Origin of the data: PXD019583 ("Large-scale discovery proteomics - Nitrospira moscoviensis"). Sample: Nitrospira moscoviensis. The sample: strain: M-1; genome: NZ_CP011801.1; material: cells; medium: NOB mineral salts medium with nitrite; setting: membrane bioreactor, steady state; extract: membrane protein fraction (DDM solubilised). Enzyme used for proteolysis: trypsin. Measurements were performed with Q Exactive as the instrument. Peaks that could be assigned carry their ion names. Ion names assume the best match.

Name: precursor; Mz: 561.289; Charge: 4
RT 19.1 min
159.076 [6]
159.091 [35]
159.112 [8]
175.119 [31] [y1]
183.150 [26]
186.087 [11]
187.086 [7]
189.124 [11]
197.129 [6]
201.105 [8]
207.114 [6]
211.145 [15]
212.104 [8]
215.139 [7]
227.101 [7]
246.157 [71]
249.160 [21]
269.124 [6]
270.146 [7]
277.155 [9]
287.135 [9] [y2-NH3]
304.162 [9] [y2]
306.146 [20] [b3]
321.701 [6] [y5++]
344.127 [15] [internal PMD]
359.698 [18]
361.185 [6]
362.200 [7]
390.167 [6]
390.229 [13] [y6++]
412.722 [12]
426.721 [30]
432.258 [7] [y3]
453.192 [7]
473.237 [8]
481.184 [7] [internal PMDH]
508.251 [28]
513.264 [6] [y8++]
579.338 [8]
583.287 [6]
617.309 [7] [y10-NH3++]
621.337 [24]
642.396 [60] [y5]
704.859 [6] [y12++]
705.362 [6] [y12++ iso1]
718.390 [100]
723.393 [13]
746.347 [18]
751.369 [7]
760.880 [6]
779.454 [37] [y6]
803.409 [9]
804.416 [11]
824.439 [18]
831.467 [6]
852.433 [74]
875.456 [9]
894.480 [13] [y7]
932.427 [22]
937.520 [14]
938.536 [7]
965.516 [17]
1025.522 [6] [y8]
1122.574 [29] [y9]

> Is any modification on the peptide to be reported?
None to report.

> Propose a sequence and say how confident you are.
AAYLTSVQTGQPMDHPLKER
Conf.: 0.99
Probably co-isolated: IRHTASGELPLFDAR, 3+, precursor 561.64. Ions: y2 246.157, y3 361.185, y4 508.251, b5 579.338, y5 621.337, y6 718.390, b7 723.393, b8 852.433, b9 965.516